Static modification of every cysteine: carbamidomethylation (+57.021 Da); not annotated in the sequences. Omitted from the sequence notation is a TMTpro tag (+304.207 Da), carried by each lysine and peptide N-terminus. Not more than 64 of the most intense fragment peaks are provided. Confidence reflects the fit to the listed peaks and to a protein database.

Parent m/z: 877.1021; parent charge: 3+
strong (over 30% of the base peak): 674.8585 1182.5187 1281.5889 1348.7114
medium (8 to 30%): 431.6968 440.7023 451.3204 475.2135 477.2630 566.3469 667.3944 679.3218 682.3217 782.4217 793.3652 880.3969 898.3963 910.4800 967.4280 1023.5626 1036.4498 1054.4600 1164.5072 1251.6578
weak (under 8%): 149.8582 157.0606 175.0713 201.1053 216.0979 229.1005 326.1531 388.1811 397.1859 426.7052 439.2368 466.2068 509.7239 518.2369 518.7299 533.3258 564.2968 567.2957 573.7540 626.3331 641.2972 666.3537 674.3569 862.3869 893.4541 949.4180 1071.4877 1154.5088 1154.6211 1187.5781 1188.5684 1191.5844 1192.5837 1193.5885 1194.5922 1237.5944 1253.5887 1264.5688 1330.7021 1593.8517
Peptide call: GDSDNSSSQVPPMLQDTDK - 0.99
PTMs: only the fixed ones | Chemical formula: C96[13C]14H179N25[15N]4O42S | Theoretical neutral mass: 2628.2834 Da | Precursor error: +0.4 ppm | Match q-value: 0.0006 | Stretches of unproven order: G1-D2, P12-M13
Fragment assignments:
y9^2: 674.86
y9: 1348.71
b10: 1281.59
b9: 1182.52
b4: 679.32
b5: 793.37
y1: 451.32
y3: 667.39
y4: 782.42
b6: 880.40
y8: 1251.66
y5: 910.48
b9-H2O: 1164.51
b7: 967.43
internal-PPMLQD: 682.32
b2: 477.26
b8: 1054.46
y6: 1023.56
y2: 566.35
b8-H2O: 1036.45
internal-PPML: 439.24
a10: 1253.59
internal-PPM: 326.15
b3: 564.30
b7-H2O: 949.42
b6-H2O: 862.39
internal-SQ: 216.10
y8^2: 626.33
internal-SS-H2O: 157.06
internal-PPMLQ: 567.30
y9-H2O: 1330.70
y5-NH3: 893.45
internal-PM: 229.10
b10-NH3: 1264.57
internal-SS: 175.07
internal-PM-CO: 201.11

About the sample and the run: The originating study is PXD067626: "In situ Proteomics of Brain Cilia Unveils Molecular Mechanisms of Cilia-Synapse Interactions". The biological source of the sample is Mus musculus. Sample conditions: extract: streptavidin-enriched biotinylated proteins; fraction: fraction 3. The digestion used trypsin. MS/MS fragmentation: HCD.